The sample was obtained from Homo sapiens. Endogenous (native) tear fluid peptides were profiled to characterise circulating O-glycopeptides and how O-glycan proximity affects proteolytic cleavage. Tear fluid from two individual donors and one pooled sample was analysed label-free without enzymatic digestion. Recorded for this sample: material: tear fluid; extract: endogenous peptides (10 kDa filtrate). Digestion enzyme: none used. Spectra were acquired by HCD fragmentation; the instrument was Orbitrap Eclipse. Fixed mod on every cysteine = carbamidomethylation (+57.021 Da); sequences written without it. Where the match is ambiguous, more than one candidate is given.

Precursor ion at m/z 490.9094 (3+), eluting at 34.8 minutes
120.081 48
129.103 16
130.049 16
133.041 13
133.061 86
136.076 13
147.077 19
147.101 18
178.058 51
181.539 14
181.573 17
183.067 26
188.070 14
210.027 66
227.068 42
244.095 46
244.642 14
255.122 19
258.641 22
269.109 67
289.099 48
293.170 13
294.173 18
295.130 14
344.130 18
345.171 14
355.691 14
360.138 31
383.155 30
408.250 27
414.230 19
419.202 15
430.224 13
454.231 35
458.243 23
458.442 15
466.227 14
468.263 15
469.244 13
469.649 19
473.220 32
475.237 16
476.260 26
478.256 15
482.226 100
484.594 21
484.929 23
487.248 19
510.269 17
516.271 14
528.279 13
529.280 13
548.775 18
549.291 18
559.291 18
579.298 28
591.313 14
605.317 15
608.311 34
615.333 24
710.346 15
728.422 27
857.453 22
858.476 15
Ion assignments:
| m/z | ion |
|---|---|
| 133.061 | y1 |
| 269.109 | b2 |
| 383.155 | b4 |
| 482.226 | b5 |
| 475.237 | b10^2+ |
| 548.775 | b11^2+ |
| 605.317 | b12^2+ |
| 244.095 | y2-H2O |
| 466.227 | b10-H2O^2+ |
| 468.263 | internal-PGGKQ |
| 615.333 | internal-PGGKQF |
| 120.081 | imm. F |
Proposed peptide: MHGGVPGGKQFIEN (confident, 99%)
Calculated mass: 1469.7085 Da; Error: -1.5 ppm; Share of listed intensity explained: 30%; Protein: Extracellular glycoprotein lacritin (LACRT, Q9GZZ8); Location: 106-119; Neutral mass: 1469.706 Da; Order not shown by the fragments: M1-H2, P6-Q10